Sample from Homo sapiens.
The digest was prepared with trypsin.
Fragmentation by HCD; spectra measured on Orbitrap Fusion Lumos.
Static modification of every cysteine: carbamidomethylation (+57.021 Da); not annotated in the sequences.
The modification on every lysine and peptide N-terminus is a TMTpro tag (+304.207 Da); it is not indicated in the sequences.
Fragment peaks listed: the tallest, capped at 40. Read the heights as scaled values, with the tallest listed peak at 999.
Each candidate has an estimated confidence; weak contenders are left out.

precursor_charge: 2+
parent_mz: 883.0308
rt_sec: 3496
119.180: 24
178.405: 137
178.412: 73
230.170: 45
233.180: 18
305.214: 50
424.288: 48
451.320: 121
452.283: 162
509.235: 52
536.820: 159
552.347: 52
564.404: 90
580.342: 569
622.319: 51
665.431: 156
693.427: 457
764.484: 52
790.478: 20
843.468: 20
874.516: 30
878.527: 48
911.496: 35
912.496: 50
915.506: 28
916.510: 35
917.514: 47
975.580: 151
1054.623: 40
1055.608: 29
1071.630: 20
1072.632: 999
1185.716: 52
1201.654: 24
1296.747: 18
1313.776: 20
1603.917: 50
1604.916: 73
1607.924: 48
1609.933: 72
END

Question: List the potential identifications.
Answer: FQIPPNAELK
How sure: 99%

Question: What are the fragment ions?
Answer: b2 at 580.342, b3 at 693.427, b1 at 452.283, y7++ at 536.820, a3 at 665.431, y6 at 975.580, y1 at 451.320, y2 at 564.404, a2 at 552.347, y4 at 764.484, y8 at 1185.716, int(PPNAE) at 509.235, int(PPNAEL) at 622.319, intact tag at 305.214, y5 at 878.527, a1 at 424.288, y7-H2O at 1054.623, parent-NH3++ at 874.516, y7-NH3 at 1055.608, b8 at 1201.654, y9 at 1313.776, b4 at 790.478

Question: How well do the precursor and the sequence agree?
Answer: By calculation the m/z is 883.0288, which means an error of +2.2 ppm.

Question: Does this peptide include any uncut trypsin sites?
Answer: It has none.